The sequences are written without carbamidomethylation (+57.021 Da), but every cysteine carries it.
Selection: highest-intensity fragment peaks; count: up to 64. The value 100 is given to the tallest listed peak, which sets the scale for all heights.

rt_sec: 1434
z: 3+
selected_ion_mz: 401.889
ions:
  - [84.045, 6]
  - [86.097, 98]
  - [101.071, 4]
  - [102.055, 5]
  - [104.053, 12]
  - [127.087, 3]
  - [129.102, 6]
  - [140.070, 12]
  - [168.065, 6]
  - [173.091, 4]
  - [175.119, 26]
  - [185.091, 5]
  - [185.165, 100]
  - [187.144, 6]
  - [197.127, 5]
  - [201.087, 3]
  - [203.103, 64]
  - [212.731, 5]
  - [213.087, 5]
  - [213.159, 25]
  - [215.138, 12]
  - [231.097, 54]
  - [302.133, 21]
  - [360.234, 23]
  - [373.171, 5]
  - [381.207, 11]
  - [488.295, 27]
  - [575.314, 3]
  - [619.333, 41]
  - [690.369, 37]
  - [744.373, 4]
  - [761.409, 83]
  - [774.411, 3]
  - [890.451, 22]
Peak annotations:
ion	m/z
y1	175.12
y3	360.23
y4	488.30
y5	619.33
y6	690.37
y7	761.41
y7²⁺	381.21
y8	890.45
b2	213.16
y7-NH3	744.37
a2	185.17
int. EA-CO	173.09
int. LT-CO	187.14
int. LT-H2O	197.13
int. EA	201.09
int. TE-CO	203.10
int. TE-H2O	213.09
int. LT	215.14
int. TE	231.10
int. TEA	302.13
int. TEAA	373.17
Imm-E-H2O	84.05
Imm-L/I	86.10
Imm-Q	101.07
Imm-E	102.06
Imm-M	104.05
First choice: VLTEAAMQGKR (99%)
Formula: C50H90N16O16S
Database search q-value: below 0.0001

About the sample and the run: The sample originates from Microbacterium sp. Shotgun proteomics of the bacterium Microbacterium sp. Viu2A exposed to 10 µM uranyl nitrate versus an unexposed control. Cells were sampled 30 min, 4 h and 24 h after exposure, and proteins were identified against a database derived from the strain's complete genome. Proteins separated briefly by SDS-PAGE, excised as polyacrylamide bands, trypsin-digested; peptides analysed by nanoLC-MS/MS on a Q Exactive HF with a 180-min gradient. Sample details: strain: Viu2A. Digestion was done with trypsin. Mass spectrometer: Q Exactive HF.